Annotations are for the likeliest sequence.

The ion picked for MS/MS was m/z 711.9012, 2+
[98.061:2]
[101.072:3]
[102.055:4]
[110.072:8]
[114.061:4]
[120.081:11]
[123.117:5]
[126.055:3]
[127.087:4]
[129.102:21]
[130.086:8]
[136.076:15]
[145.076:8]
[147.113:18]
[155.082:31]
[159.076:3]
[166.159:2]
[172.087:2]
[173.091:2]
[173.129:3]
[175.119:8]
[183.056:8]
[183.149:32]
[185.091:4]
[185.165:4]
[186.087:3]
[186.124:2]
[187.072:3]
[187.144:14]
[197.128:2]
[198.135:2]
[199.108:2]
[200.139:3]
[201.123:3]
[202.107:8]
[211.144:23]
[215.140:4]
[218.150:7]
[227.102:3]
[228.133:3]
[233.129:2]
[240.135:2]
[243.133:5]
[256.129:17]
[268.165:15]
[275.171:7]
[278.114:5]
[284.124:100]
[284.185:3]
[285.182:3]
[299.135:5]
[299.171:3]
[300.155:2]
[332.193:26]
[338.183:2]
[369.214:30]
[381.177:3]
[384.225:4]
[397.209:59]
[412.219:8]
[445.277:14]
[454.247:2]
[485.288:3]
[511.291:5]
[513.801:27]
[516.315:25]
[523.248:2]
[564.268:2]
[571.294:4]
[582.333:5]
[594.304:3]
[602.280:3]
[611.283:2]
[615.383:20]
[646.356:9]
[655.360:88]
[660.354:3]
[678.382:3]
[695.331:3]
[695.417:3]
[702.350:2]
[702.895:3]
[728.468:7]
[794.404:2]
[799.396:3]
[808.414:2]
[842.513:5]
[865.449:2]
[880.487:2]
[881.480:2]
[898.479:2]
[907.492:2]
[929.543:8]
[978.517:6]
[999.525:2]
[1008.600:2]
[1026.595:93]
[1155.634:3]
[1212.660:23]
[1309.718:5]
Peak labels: 102.055 (Imm-E), 127.087 (internal PG-CO), 129.102 (y1-H2O), 130.086 (y1-NH3), 147.113 (y1), 155.082 (internal PG), 159.076 (internal GE-CO), 183.149 (a2), 185.091 (internal PS), 186.087 (internal GGA), 187.072 (internal GE), 199.108 (internal EP-CO), 200.139 (y2-H2O), 201.123 (y2-NH3), 211.144 (b2), 218.150 (y2), 227.102 (internal EP), 228.133 (internal NI), 268.165 (b3), 275.171 (y3), 284.124 (internal PGE), 299.135 (internal PSN), 299.171 (internal ALGG), 332.193 (y4), 369.214 (a4), 381.177 (internal PGEP), 397.209 (b4), 412.219 (internal PSNI), 445.277 (y5), 511.291 (internal PSNIV), 513.801 (y11^2+), 516.315 (y6), 615.383 (y7), 646.356 (y14-H2O^2+), 655.360 (y14^2+), 695.331 (b7), 702.895 (prec-H2O^2+), 728.468 (y8), 808.414 (b8), 842.513 (y9), 907.492 (b9), 929.543 (y10), 1026.595 (y11), 1155.634 (y12), 1212.660 (y13), 1309.718 (y14)
Putative peptide: LPGEPSNIVALGGAK [99%]
Mods: none | Formula: C63H107N17O20 | Share of listed intensity explained: 77% | Protein: Photosystem II stability/assembly factor HCF136 (HCF, D7FML1) | Position in protein: 197-211 | Taxon: Ectocarpus siliculosus | Stretches of unproven order: none

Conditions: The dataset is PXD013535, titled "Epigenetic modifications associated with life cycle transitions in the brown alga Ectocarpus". The specimen is from Ectocarpus siliculosus. Proteolytic enzyme: trypsin. The fragmentation method was HCD, and the measurements were made on Q Exactive HF-X.